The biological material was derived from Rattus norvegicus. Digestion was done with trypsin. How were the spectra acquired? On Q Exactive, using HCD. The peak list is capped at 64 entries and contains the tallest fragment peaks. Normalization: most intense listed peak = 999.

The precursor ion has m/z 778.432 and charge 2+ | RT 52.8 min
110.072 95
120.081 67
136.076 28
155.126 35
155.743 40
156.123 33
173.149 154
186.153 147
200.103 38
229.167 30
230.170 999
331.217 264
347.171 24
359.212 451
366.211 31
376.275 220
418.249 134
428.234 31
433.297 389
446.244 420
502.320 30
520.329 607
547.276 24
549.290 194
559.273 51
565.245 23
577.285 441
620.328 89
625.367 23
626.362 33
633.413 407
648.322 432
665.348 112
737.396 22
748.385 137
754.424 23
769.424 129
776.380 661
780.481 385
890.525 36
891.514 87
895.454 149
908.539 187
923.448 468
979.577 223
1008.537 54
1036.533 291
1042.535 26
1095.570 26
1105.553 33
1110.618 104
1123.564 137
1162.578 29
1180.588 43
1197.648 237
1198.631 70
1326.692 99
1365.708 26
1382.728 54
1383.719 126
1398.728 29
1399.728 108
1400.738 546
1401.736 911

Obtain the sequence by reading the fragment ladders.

Neutral mass 1554.849 Da (precursor m/z 778.432, 2+).

y series, read from the C-terminus, starting from water plus a proton (19.018):
y1 376.275: +357.257 = K(+229.16)
y2 433.297: +57.022 = G
y3 520.329: +87.032 = S
y4 633.413: +113.084 = L/I
y5 780.481: +147.068 = F
y6 908.539: +128.058 = Q
y7 979.577: +71.038 = A
y8 1110.618: +131.041 = M
y9 1197.648: +87.030 = S
Delta (MH+ - last y): 358.21 = E with the terminal +229.16

b series, N-terminal end first, starting from the mass of a proton (1.007):
b1 359.212: +358.205 = E with the terminal +229.16
b2 446.244: +87.032 = S
b3 577.285: +131.041 = M
b4 648.322: +71.037 = A
b5 776.380: +128.058 = Q
b6 923.448: +147.068 = F
b7 1036.533: +113.085 = L/I
b8 1123.564: +87.031 = S
b9 1180.588: +57.024 = G
What is left from the last b ion to MH+ less water: 357.26 = K(+229.16)

The peptide (tmt)-ESMAQFLSGK(tmt) is the match, with a theoretical mass of 1554.848 Da. The masses do not tell L from I, so that choice is not read from the ladders.

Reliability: 0.99
Explained peaks: 120.081 (immonium F), 200.103 (int(AQ)), 230.170 (whole tag), 331.217 (a1), 347.171 (int(AQF)), 359.212 (b1), 376.275 (y1), 418.249 (a2), 428.234 (b2-H2O), 433.297 (y2), 446.244 (b2), 502.320 (y3-H2O), 520.329 (y3), 549.290 (a3), 559.273 (b3-H2O), 577.285 (b3), 620.328 (a4), 633.413 (y4), 648.322 (b4), 748.385 (a5), 769.424 (prec-H2O^2+), 776.380 (b5), 780.481 (y5), 890.525 (y6-H2O), 891.514 (y6-NH3), 895.454 (a6), 908.539 (y6), 923.448 (b6), 979.577 (y7), 1008.537 (a7), 1036.533 (b7), 1095.570 (a8), 1105.553 (b8-H2O), 1110.618 (y8), 1123.564 (b8), 1162.578 (b9-H2O), 1180.588 (b9), 1197.648 (y9)